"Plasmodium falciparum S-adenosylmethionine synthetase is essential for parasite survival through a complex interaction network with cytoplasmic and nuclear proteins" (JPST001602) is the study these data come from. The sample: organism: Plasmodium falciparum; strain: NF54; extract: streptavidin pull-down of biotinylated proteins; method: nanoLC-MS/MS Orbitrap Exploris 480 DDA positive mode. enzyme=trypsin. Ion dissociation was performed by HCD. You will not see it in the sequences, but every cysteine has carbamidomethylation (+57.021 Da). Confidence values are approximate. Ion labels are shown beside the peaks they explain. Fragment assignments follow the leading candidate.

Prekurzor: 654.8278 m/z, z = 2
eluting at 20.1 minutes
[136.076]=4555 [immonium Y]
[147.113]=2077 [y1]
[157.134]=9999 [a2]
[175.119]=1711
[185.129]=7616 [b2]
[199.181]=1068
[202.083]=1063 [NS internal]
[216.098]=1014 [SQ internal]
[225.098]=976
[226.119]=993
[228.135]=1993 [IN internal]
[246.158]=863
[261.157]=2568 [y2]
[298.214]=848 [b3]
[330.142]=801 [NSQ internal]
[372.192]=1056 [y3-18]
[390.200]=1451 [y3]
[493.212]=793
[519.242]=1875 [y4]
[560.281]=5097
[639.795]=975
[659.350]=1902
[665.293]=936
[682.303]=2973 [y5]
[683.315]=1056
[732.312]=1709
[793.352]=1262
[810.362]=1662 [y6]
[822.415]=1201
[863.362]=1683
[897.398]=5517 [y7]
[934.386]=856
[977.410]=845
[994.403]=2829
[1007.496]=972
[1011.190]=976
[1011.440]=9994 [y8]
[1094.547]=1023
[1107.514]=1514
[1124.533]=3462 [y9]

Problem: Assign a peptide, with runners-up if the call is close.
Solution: ALINSQYEENK, 0.99
Another precursor seems to contribute: NAHSATTWSGQYVGGAEAR, charge 3, m/z 654.98; its peaks: 175.119 (y1), 246.158 (y2), 560.281 (y6), 659.350 (y7), 683.315 (b7), 822.415 (y8), 1007.496 (y10)